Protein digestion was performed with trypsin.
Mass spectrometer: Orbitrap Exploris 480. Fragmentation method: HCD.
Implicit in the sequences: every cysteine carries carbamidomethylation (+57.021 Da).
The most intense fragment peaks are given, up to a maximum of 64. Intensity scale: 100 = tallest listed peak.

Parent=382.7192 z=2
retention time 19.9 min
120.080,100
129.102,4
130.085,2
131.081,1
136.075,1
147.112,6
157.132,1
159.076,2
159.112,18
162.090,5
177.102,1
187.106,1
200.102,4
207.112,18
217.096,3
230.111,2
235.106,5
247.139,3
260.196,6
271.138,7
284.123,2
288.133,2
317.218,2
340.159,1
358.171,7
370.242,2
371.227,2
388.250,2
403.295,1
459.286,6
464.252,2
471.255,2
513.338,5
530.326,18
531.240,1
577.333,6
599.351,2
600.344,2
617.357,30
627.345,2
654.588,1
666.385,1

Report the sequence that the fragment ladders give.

Converting the precursor at m/z 382.7192 (2+) to neutral mass gives 763.424 Da.

y ions: C-terminus first, starting mass water plus a proton (19.018):
y1 147.112: +128.094 = K
y2 260.196: +113.084 = L/I
y3 388.250: +128.054 = Q
y4 459.286: +71.036 = A
y5 530.326: +71.040 = A
y6 617.357: +87.031 = S
Gap from the last y ion to MH+: 147.07 = F

Match: FSAAQIK, calculated mass 763.423 Da. The ladders do not distinguish L from I.

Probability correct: 99%
Peak assignments: 120.080 [imm(F)] | 129.102 [y(1)-H2O] | 130.085 [y(1)-NH3] | 131.081 [internal SA-CO] | 147.112 [y(1)] | 159.076 [internal SA] | 200.102 [internal AQ] | 207.112 [a(2)] | 217.096 [b(2)-H2O] | 230.111 [internal SAA] | 235.106 [b(2)] | 260.196 [y(2)] | 271.138 [internal AAQ] | 288.133 [b(3)-H2O] | 358.171 [internal SAAQ] | 370.242 [y(3)-H2O] | 371.227 [y(3)-NH3] | 388.250 [y(3)] | 459.286 [y(4)] | 530.326 [y(5)] | 599.351 [y(6)-H2O] | 617.357 [y(6)]